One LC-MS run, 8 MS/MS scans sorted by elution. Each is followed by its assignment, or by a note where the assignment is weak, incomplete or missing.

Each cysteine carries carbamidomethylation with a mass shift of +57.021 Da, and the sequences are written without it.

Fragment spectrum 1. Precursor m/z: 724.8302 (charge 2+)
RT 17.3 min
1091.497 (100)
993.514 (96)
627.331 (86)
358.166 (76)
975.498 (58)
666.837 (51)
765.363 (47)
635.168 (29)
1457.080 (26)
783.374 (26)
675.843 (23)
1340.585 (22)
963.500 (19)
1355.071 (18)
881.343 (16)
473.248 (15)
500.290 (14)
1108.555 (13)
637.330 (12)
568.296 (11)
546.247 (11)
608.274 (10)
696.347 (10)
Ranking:
  GGKDPLSS[Phospho]PGGPGSR - 0.80
  GGKDPLS[Phospho]SPGGPGSR - 0.10
The doubt is over which residue is modified.
Species: Homo sapiens
Assignments under the best match:
1091.50: y(11)
993.51: y(11)-H3PO4
627.33: y(7)
358.17: b(4)
783.37: y(9)-H3PO4
675.84: parent-H3PO4²⁺
881.34: y(9)
473.25: y(5)
1108.56: y(12)-H3PO4
637.33: b(7)-H2O
546.25: y(11)²⁺
696.35: y(8)-H3PO4

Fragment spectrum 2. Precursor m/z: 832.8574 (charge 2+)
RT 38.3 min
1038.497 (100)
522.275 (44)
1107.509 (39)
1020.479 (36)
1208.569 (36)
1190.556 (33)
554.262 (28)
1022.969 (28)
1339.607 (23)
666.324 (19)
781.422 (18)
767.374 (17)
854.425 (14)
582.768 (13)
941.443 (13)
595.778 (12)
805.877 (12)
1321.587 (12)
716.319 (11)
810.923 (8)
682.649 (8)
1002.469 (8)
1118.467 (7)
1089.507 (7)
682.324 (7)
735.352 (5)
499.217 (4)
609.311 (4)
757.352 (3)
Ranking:
  VQMTS[Phospho]PSSTGSPMFK - 0.99
Modifications: phosphorylation on S5 | Chemical formula: C67H110N17O26PS2 | Calculated mass: 1663.6987 Da | Species: Homo sapiens
Assignments:
1038.50: y(10)
522.28: y(4)
1107.51: y(11)-H3PO4
1020.48: y(10)-H2O
1208.57: y(12)-H3PO4
554.26: y(11)-H3PO4²⁺
1339.61: y(13)-H3PO4
666.32: y(6)
767.37: y(7)
941.44: y(9)
609.31: y(5)

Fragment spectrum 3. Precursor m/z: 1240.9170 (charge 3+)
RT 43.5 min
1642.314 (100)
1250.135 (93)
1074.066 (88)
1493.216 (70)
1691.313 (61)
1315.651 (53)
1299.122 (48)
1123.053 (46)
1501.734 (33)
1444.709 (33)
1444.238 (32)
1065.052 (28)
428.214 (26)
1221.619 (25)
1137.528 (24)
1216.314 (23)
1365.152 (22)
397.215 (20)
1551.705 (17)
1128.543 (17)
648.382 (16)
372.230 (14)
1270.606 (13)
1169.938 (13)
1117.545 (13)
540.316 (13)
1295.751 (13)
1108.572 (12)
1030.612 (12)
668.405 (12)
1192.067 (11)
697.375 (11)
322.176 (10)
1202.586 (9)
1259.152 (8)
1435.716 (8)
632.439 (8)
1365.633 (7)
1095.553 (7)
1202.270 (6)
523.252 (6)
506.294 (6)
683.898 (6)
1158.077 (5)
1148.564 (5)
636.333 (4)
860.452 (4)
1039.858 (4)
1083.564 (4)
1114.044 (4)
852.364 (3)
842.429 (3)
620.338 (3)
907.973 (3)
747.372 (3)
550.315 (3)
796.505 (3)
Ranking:
  QLPALDGSLMGPES[Phospho]PPAQEEEAPVS[Phospho]PHKKPAPQK - 0.80
  QLPALDGS[Phospho]LMGPESPPAQEEEAPVS[Phospho]PHKKPAPQK - 0.05
The doubt is over which residue is modified.
Species: Homo sapiens
Assignments under the best match:
1074.07: y(20)-H3PO4²⁺
1493.22: y(28)-H3PO4²⁺
1691.31: y(32)-H3PO4²⁺
1299.12: y(24)-H3PO4²⁺
1123.05: y(20)²⁺
648.38: y(12)-H3PO4²⁺
372.23: y(3)
1270.61: y(23)-H3PO4²⁺
540.32: y(5)
1295.75: y(12)-H3PO4
1030.61: y(9)
668.41: y(6)
697.38: y(12)²⁺
322.18: b(3)-NH3
523.25: PPAQE internal
506.29: b(5)-NH3
683.90: y(13)-H3PO4²⁺
1083.56: b(11)
1114.04: y(20)-H2O²⁺
620.34: b(6)-H2O
550.32: y(10)-H3PO4²⁺
796.51: y(7)

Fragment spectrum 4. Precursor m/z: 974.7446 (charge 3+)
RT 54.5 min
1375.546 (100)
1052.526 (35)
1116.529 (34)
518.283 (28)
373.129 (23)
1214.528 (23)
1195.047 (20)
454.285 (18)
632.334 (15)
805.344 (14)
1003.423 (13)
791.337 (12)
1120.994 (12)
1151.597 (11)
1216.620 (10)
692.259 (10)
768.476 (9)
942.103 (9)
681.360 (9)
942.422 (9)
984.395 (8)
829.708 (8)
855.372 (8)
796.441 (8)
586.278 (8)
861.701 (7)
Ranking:
  DQEPDVHYDFEPHVSANAWS[Phospho]PVM[Oxidation]R - 0.85
  DQEPDVHYDFEPHVS[Phospho]ANAWSPVM[Oxidation]R - 0.05
The doubt is over which residue is modified.
Modifications: phosphorylation on S20 and oxidation on M23 | Chemical formula: C125H177N34O44PS | Calculated mass: 2921.2116 Da | Species: Homo sapiens
Assignments under the best match:
1375.55: b(11)
1116.53: y(10)-H3PO4
518.28: y(4)
373.13: b(3)
805.34: b(13)²⁺
942.10: parent-H3PO4³⁺
984.40: b(8)

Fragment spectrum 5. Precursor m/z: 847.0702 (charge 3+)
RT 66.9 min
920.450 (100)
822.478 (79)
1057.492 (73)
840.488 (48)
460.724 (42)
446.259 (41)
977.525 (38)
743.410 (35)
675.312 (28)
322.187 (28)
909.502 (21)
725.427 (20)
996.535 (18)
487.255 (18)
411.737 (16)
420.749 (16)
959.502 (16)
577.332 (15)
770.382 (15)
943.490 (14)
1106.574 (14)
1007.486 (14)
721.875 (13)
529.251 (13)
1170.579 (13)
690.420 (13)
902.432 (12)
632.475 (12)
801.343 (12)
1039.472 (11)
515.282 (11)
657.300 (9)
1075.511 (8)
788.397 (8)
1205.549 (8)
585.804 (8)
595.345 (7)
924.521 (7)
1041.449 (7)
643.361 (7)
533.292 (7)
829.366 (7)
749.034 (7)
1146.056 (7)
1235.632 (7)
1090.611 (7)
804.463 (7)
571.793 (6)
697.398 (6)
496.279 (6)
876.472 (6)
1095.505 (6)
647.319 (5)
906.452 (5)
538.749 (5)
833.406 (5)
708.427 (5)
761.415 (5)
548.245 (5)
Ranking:
  T[Phospho]PSPLVLEGTIEQSSPPLS[Phospho]PTTK - 0.65
  TPS[Phospho]PLVLEGTIEQSSPPLS[Phospho]PTTK - 0.30
The doubt is over which residue is modified.
Species: Homo sapiens
Assignments under the best match:
920.45: y(8)
822.48: y(8)-H3PO4
1057.49: b(10)-H2O
460.72: y(8)²⁺
446.26: y(4)
977.53: b(10)-H3PO4
675.31: b(6)
909.50: y(9)-H3PO4
725.43: y(7)-H3PO4
996.54: y(10)-H3PO4
411.74: y(8)-H3PO4²⁺
577.33: b(6)-H3PO4
770.38: b(7)-H2O
1007.49: y(9)
1170.58: b(11)-H2O
690.42: b(7)-H3PO4
902.43: y(8)-H2O
515.28: y(5)-H3PO4
657.30: b(6)-H2O
1075.51: b(10)
788.40: b(7)
1205.55: y(11)-NH3
1090.61: b(11)-H3PO4
876.47: b(9)-H3PO4
647.32: a(6)
538.75: y(10)-H2O²⁺

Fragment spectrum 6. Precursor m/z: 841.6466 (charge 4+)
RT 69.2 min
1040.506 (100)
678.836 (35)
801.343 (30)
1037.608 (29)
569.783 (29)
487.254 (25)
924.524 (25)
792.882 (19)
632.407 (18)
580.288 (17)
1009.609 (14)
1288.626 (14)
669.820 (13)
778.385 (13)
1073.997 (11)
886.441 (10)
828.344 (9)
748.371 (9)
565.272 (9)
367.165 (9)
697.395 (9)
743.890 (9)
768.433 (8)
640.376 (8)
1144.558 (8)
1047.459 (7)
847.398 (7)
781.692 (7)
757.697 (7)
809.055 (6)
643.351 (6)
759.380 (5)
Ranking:
  RVVLGDGVQLPPGDYSTT[Phospho]PGGTLFSTT[Phospho]PGGTR - 0.15
  RVVLGDGVQLPPGDYSTTPGGTLFS[Phospho]TT[Phospho]PGGTR - 0.05
  RVVLGDGVQLPPGDYS[Phospho]TTPGGTLFSTT[Phospho]PGGTR - 0.05
  RVVLGDGVQLPPGDYSTTPGGTLFST[Phospho]T[Phospho]PGGTR - 0.05
The doubt is over which residue is modified.
Assignments under the best match:
1037.61: b(10)
487.25: y(5)
924.52: b(9)
1009.61: a(10)
1074.00: b(21)²⁺
697.40: b(7)
640.38: b(6)

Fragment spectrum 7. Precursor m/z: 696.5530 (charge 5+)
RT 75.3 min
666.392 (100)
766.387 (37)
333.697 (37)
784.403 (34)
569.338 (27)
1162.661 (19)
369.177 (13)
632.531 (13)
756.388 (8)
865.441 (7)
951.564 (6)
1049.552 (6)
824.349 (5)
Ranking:
  HAPTYTIPLS[Phospho]PVLS[Phospho]PTLPAEAPTAQVPPSLPR - 0.45
  HAPTYTIPLS[Phospho]PVLSPT[Phospho]LPAEAPTAQVPPSLPR - 0.10
The doubt is over which residue is modified.
Assignments under the best match:
666.39: y(6)
766.39: b(7)-H2O
333.70: y(6)²⁺
784.40: b(7)
569.34: y(5)
1162.66: y(11)
369.18: PAEA internal

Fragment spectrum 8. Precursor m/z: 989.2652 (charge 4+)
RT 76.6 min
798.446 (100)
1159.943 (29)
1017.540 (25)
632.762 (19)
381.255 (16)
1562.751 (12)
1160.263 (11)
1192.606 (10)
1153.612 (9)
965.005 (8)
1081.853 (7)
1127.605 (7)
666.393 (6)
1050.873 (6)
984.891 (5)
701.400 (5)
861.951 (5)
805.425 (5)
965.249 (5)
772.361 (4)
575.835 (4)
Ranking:
  VPLAPITDPQQLQLS[Phospho]PLKGLSLVDKENT[Phospho]PPALSGTR - 0.35
  VPLAPITDPQQLQLS[Phospho]PLKGLS[Phospho]LVDKENTPPALSGTR - 0.10
  VPLAPITDPQQLQLSPLKGLS[Phospho]LVDKENT[Phospho]PPALSGTR - 0.05
  VPLAPIT[Phospho]DPQQLQLSPLKGLSLVDKENT[Phospho]PPALSGTR - 0.05
The doubt is over which residue is modified.
Assignments under the best match:
798.45: y(8)
381.26: b(4)
701.40: y(7)

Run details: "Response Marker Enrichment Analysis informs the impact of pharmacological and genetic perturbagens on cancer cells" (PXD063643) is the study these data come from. Species sampled: Homo sapiens. Sample conditions: strain: MV4-11; material: acute myeloid leukaemia cell line cells; health: acute myeloid leukaemia; treatment: cytarabine; dose: 2 µM; time: 2 h; extract: phosphopeptide enrichment (TiO2). Enzymatic digestion was performed using trypsin. Instrument: Q Exactive.